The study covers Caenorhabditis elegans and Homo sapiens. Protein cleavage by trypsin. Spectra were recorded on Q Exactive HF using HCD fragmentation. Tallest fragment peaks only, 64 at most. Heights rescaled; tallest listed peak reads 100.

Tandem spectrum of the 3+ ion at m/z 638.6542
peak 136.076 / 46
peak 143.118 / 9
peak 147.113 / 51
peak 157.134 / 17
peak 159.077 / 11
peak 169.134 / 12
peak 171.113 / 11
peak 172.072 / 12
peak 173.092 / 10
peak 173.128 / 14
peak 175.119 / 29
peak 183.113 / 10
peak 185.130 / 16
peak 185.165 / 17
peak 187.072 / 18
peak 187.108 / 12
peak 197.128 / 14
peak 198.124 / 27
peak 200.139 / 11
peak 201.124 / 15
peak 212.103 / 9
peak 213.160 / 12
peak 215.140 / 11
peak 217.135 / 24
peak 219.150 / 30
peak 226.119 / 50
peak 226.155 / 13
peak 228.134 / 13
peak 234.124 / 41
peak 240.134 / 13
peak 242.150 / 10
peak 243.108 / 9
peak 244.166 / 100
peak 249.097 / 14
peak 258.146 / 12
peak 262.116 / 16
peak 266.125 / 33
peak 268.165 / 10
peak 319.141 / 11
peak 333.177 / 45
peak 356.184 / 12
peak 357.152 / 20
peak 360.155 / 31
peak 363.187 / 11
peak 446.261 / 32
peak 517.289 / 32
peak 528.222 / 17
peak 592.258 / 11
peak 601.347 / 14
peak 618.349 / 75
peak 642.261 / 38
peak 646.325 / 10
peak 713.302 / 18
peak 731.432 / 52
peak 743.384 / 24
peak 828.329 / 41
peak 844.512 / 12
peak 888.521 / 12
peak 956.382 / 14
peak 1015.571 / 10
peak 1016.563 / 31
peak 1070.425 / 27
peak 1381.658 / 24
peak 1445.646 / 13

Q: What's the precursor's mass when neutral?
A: First m/z − 1.00728, then × 3: 1912.941 Da.

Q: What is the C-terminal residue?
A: That is lysine (K).

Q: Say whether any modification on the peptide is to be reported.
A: Modifications to report: none.

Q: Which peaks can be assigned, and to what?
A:
147.11 → y1 +K
333.18 → y3 +GE
446.26 → y4 +L
517.29 → y5 +A
618.35 → y6 +T
731.43 → y7 +L
844.51 → y8 +L
1015.57 → y10 +GN
266.13 → b2 +HQ
528.22 → b4 +FD
642.26 → b5 +N
713.30 → b6 +A
357.15 → b6^2
828.33 → b7 +D
956.38 → b9 +AG
1070.43 → b10 +N
592.26 → b11^2 +L
258.15 → y2-H2O
249.10 → b2-NH3
242.15 → int. ALG
243.11 → int. AGN

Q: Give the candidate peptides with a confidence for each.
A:
1. HQFDNADAGNLLTALGEK (0.99)

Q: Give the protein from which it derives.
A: Aminopeptidase (anp-1, Q22317, Caenorhabditis elegans), residues 513 to 530.

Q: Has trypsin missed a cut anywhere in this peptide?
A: Count: 0.